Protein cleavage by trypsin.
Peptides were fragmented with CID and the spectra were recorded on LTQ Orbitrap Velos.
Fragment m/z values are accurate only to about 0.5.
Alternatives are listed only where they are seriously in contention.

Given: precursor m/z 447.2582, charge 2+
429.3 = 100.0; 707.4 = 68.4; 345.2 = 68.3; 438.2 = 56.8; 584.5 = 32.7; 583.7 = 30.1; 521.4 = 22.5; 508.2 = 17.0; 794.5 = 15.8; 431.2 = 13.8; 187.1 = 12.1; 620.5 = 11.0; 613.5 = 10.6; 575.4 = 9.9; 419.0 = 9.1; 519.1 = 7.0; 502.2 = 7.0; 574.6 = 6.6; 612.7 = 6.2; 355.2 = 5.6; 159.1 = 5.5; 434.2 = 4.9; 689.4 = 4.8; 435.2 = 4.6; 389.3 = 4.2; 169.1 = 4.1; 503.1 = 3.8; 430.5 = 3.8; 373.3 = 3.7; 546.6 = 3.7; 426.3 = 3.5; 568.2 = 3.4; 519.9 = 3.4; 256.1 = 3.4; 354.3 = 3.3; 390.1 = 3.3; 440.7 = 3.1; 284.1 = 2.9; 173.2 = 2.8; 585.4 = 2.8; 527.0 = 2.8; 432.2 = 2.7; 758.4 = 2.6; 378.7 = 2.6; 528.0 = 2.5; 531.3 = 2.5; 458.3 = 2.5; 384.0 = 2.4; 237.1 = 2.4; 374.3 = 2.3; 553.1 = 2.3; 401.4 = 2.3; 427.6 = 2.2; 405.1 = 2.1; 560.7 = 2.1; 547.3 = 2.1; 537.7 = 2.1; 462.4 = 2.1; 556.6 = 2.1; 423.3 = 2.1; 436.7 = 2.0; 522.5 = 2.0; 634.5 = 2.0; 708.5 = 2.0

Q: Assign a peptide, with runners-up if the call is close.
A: VSSVFNLK
Match probability: 0.99
Lower-ranked matches: none in contention

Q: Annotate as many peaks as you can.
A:
m/z 521.4: y4
m/z 620.5: y5
m/z 707.4: y6
m/z 794.5: y7
m/z 187.1: b2
m/z 373.3: b4
m/z 689.4: y6-H2O
m/z 169.1: b2-H2O
m/z 256.1: b3-H2O
m/z 355.2: b4-H2O
m/z 159.1: a2
m/z 345.2: y6-H2O 2+ or a4
m/z 438.2: p-H2O 2+
m/z 522.5: y4 M+1
m/z 708.5: y6 M+1

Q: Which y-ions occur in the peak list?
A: y4, y5, y6 and y7.

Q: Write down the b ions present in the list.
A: b2 and b4.

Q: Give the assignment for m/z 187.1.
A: m/z 187.1 is b2: the first 2 residues (VS), charge 1+.